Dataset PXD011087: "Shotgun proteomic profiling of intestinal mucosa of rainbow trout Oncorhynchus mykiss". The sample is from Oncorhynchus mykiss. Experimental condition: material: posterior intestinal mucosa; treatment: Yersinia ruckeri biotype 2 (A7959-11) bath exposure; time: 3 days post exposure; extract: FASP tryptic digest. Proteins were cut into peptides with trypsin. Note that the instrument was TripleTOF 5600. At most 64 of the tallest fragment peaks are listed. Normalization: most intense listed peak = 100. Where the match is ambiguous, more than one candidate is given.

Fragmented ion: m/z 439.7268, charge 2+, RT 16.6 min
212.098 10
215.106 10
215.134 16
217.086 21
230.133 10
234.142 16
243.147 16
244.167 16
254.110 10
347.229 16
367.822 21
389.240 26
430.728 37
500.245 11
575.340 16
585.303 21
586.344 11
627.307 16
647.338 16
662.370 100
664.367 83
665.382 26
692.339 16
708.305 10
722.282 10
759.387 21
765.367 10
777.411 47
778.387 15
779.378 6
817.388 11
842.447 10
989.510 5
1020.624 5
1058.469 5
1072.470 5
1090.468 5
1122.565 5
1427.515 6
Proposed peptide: TDSEVISK
Estimated confidence: confident, 98%
Modifications: none; Elemental formula: C36H63N9O16; Theoretical neutral mass: 877.4393 Da; Error: -0.3 ppm; Share of listed intensity explained: 40%; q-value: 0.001; Precursor neutral mass: 877.439 Da
Labelled peaks: 217.086 -> b2; 234.142 -> y2; 347.229 -> y3; 430.728 -> p-H2O^2; 575.340 -> y5; 627.307 -> b6-H2O; 662.370 -> y6; 759.387 -> y7-H2O; 777.411 -> y7